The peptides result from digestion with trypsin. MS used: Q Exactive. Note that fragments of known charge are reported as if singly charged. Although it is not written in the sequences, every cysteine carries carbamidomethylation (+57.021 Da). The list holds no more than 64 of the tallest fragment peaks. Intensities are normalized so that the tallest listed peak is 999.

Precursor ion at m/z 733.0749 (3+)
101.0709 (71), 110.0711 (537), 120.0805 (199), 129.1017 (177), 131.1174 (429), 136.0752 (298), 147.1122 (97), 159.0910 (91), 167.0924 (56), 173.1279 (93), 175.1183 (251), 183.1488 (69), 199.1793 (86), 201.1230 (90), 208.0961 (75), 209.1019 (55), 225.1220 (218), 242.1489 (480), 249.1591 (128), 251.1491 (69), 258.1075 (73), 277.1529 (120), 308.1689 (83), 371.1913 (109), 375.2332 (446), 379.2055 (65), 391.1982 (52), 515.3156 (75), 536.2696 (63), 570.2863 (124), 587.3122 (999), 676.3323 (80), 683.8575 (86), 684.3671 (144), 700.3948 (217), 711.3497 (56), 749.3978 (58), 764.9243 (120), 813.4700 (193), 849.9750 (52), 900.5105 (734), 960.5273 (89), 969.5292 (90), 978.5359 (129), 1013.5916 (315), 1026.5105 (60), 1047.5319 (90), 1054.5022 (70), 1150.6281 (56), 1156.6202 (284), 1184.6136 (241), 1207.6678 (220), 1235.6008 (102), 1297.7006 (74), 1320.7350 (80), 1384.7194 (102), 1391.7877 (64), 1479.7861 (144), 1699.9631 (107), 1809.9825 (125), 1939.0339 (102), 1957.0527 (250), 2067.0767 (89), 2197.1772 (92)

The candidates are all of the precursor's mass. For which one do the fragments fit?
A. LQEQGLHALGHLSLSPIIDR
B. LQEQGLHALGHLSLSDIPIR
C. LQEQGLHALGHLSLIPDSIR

Candidate C. The number of matched b and y ions is 16 for A, 16 for B and 18 for C.

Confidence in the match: confident, 99%
Annotated peaks: 101.0709 (imm(Q)); 110.0711 (imm(H)); 173.1279 (int LS-CO); 175.1183 (y1); 201.1230 (int LS); 209.1019 (int HA); 225.1220 (b2-NH3); 242.1489 (b2); 251.1491 (int LH); 258.1075 (int QE); 308.1689 (int GLH); 371.1913 (b3); 375.2332 (y3); 379.2055 (int GLHA); 570.2863 (y5-NH3); 587.3122 (y5); 683.8575 (b13-H2O²⁺); 684.3671 (b13-NH3²⁺); 700.3948 (y6); 749.3978 (b14²⁺); 764.9243 (y14²⁺); 813.4700 (y7); 849.9750 (y16²⁺); 900.5105 (y8); 969.5292 (y18-H2O²⁺); 978.5359 (y18²⁺); 1013.5916 (y9); 1047.5319 (b10); 1156.6202 (a11); 1184.6136 (b11); 1207.6678 (y11); 1297.7006 (b12); 1320.7350 (y12); 1384.7194 (b13); 1391.7877 (y13); 1479.7861 (b14-H2O); 1809.9825 (y17-NH3); 1939.0339 (y18-NH3); 2067.0767 (y19-NH3)